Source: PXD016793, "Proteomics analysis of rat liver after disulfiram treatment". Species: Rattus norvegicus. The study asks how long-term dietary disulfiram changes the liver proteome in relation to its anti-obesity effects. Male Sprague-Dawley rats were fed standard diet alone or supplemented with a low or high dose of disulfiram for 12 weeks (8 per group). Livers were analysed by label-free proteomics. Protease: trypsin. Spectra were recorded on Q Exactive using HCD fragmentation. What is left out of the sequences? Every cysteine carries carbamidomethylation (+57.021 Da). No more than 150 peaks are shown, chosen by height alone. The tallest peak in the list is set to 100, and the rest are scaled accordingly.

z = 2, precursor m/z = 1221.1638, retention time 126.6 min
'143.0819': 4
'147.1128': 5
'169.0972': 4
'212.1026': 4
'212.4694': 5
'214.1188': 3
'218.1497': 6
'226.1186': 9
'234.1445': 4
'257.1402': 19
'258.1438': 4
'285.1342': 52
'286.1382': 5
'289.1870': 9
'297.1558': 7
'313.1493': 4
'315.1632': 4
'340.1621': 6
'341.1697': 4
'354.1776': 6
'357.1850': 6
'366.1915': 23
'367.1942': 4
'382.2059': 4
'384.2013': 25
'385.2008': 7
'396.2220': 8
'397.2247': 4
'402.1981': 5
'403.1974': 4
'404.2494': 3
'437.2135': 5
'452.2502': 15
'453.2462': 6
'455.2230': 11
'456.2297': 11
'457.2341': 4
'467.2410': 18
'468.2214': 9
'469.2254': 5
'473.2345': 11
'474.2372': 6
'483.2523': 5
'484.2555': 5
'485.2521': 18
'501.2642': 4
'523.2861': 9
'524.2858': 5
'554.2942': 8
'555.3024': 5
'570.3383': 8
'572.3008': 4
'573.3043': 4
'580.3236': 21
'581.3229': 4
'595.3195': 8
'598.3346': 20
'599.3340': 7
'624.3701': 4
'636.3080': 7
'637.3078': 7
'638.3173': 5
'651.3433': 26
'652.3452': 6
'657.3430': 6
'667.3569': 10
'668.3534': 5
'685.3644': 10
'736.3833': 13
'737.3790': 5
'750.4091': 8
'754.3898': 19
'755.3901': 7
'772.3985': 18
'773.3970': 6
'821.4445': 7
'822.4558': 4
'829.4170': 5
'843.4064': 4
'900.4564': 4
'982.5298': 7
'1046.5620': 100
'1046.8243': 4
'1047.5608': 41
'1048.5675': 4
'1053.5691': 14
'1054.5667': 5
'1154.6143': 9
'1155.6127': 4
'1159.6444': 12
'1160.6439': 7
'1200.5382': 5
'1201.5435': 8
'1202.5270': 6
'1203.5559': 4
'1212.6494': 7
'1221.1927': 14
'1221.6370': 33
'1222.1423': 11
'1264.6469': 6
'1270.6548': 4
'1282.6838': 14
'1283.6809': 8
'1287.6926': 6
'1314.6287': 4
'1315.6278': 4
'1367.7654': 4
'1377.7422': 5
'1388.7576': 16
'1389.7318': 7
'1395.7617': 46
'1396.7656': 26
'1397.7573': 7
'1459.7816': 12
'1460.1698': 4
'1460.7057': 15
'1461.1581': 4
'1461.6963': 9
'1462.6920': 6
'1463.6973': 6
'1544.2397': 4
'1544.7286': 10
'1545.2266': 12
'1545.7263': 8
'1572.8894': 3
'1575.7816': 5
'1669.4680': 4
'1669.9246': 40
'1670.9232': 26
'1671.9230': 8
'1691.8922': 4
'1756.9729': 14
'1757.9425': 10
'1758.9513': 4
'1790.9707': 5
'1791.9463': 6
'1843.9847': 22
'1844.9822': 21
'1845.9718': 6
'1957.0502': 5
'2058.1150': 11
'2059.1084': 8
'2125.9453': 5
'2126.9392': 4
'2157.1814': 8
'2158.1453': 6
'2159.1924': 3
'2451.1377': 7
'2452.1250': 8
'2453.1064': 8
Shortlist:
1. HFVTISSPLATQIPQAVGAAYAAK (99%)
Calculated monoisotopic mass: 2440.3114 Da
Backbone bonds with an ion: 20 of 23
From protein: 2-oxoisovalerate dehydrogenase subunit alpha, mitochondrial (Bckdha, P11960)
Protein positions: 197-220
Precursor neutral mass: 2440.313 Da
Order not fixed by the main ion series: H1-F2, P14-Q15, G18-A19
Fragment ions:
| m/z | ion |
|---|---|
| 147.1128 | y1 |
| 218.1497 | y2 |
| 289.1870 | y3 |
| 452.2502 | y4 |
| 523.2861 | y5 |
| 651.3433 | y7 |
| 750.4091 | y8 |
| 821.4445 | y9 |
| 1046.5620 | y11 |
| 1159.6444 | y12 |
| 580.3236 | y12^2 |
| 1287.6926 | y13 |
| 1388.7576 | y14 |
| 1459.7816 | y15 |
| 1572.8894 | y16 |
| 1669.9246 | y17 |
| 1756.9729 | y18 |
| 1843.9847 | y19 |
| 1957.0502 | y20 |
| 2058.1150 | y21 |
| 2157.1814 | y22 |
| 285.1342 | b2 |
| 384.2013 | b3 |
| 485.2521 | b4 |
| 598.3346 | b5 |
| 685.3644 | b6 |
| 772.3985 | b7 |
| 982.5298 | b9 |
| 1053.5691 | b10 |
| 1154.6143 | b11 |
| 1282.6838 | b12 |
| 1395.7617 | b13 |
| 1691.8922 | b16 |
| 1790.9707 | b17 |
| 1270.6548 | y13-NH3 |
| 366.1915 | b3-H2O |
| 467.2410 | b4-H2O |
| 667.3569 | b6-H2O |
| 754.3898 | b7-H2O |
| 1264.6469 | b12-H2O |
| 1377.7422 | b13-H2O |
| 257.1402 | a2 |
| 570.3383 | a5 |
| 1367.7654 | a13 |
| 1212.6494 | parent-NH3^2 |
| 143.0819 | int AA |
| 226.1186 | int PQ |
| 297.1558 | int PQA |
| 396.2220 | int PQAV |
| 453.2462 | int PQAVG |
| 624.3701 | int PLATQI |
| 258.1438 | a2 13C |
| 286.1382 | b2 13C |
| 367.1942 | b3-H2O 13C |
| 385.2008 | b3 13C |
| 397.2247 | int PQAV 13C |
| 524.2858 | y5 13C |
| 599.3340 | b5 13C |
| 652.3452 | y7 13C |
| 755.3901 | b7-H2O 13C |
| 773.3970 | b7 13C |
| 1047.5608 | y11 13C |
| 1048.5675 | y11 13C2 |
| 1054.5667 | b10 13C |
| 1155.6127 | b11 13C |
| 1160.6439 | y12 13C |
| 1283.6809 | b12 13C |
| 1396.7656 | b13 13C |
| 1397.7573 | b13 13C2 |
| 1670.9232 | y17 13C |
| 1671.9230 | y17 13C2 |
| 1844.9822 | y19 13C |
| 1845.9718 | y19 13C2 |
| 2059.1084 | y21 13C |